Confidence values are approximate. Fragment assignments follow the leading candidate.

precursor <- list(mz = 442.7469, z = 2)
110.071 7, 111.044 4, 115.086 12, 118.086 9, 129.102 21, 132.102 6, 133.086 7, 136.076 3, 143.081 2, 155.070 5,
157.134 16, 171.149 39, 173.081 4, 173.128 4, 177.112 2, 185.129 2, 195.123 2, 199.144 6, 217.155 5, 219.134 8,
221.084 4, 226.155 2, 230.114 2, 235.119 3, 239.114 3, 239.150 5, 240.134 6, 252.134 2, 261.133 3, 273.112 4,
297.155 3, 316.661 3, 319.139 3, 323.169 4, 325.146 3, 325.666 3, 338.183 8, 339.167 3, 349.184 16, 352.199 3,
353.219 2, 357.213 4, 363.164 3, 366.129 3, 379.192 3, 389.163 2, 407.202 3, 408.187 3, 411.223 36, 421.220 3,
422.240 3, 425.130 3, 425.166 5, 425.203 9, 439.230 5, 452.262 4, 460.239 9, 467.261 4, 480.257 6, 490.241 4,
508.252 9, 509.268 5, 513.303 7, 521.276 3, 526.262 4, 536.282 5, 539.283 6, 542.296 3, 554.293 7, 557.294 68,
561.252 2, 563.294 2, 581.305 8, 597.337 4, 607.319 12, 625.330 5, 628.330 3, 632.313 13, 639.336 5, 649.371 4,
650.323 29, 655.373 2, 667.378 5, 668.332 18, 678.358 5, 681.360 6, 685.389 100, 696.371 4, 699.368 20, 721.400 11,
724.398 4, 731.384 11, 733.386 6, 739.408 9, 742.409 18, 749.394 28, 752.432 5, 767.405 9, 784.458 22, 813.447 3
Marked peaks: 118.09 y1 +V, 217.16 y2 +V, 542.30 y5 +HTS, 655.37 y6 +L, 742.41 y7 +S, 813.45 y8 +A, 143.08 b2 +AA, 230.11 b3 +S, 480.26 b5 +LH, 581.31 b6 +T, 668.33 b7 +S, 767.41 b8 +V, 199.14 y2-H2O, 724.40 y7-H2O, 563.29 b6-H2O, 650.32 b7-H2O, 325.67 b7-H2O++, 749.39 b8-H2O, 115.09 a2, 452.26 a5, 739.41 a8, 338.18 int. SLH, 352.20 int. LHT, 439.23 int. SLHT, 110.07 immonium H
Assignment: AASLHTSVV
Estimated probability: 0.99
Not ruled out: nothing close
Modifications: none
Molecular formula: C38H65N11O13
Bonds covered: 8 of 8
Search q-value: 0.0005
Source protein: Unhealthy ribosome biogenesis protein 2 homolog (URB2, Q14146)
Position in protein: 292-300
Organism: Homo sapiens
Measured neutral mass: 883.479 Da

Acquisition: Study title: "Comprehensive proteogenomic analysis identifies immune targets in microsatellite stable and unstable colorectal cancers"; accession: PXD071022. The sample was prepared from Homo sapiens. Sample details: material: primary tumor tissue (large intestine); clinical group: colorectal adenocarcinoma; extract: HLA class I peptides (W6/32 immunoprecipitation). Peptides analyzed as is, no protease digest. Mass spectrometer: Orbitrap Ascend.